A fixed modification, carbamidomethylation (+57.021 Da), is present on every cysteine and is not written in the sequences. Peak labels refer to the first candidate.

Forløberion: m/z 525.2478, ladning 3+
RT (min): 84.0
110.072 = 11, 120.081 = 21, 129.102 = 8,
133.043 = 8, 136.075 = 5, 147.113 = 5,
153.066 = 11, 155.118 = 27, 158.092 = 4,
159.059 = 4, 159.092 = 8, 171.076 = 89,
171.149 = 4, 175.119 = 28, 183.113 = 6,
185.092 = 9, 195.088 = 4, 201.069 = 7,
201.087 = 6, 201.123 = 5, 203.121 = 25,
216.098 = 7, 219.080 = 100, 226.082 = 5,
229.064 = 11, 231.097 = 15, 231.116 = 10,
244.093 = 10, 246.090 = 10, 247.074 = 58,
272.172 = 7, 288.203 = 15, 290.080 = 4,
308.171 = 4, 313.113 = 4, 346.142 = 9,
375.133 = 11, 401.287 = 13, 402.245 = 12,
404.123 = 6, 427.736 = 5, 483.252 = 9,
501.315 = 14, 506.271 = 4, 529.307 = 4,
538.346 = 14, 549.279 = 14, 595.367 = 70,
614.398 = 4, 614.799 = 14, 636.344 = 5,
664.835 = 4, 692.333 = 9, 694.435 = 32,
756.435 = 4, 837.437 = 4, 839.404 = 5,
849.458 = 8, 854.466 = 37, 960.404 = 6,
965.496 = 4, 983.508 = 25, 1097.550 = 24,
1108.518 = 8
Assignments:
  175.119 y1
  288.203 y2
  401.287 y3
  538.346 y4
  595.367 y5
  694.435 y6
  854.466 y7
  427.736 y7++
  983.508 y8
  1097.550 y9
  549.279 y9++
  614.799 y10++
  247.074 b2
  346.142 b3
  158.092 y1-NH3
  837.437 y7-NH3
  965.496 y8-H2O
  483.252 y8-H2O++
  229.064 b2-H2O
  219.080 a2
  195.088 internal GH
  203.121 internal MV-CO
  216.098 internal NE-CO
  226.082 internal NE-H2O
  231.116 internal MV
  244.093 internal NE
  246.090 internal MN
  290.080 internal EC
  308.171 internal GHL
  375.133 internal MNE
  404.123 internal NEC
  110.072 H immonium
  133.043 C(cam) immonium
Rank 1: DMVMNECVGHLLR
Confidence: 0.99
Competing matches: nothing close
Backbone bonds with an ion: 11 of 12
Protein match: Glutathione synthetase (gss, A0A8C4F825)
Protein positions: 442-454

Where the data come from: The sample under study is from Dicentrarchus labrax. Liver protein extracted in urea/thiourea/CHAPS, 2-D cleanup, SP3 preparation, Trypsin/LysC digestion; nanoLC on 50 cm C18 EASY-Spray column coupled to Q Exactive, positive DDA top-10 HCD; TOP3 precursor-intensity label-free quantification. Conditions of this sample: material: liver; time: 85 days of feeding. Proteins were cut into peptides with trypsin. The instrument in this experiment was Q Exactive.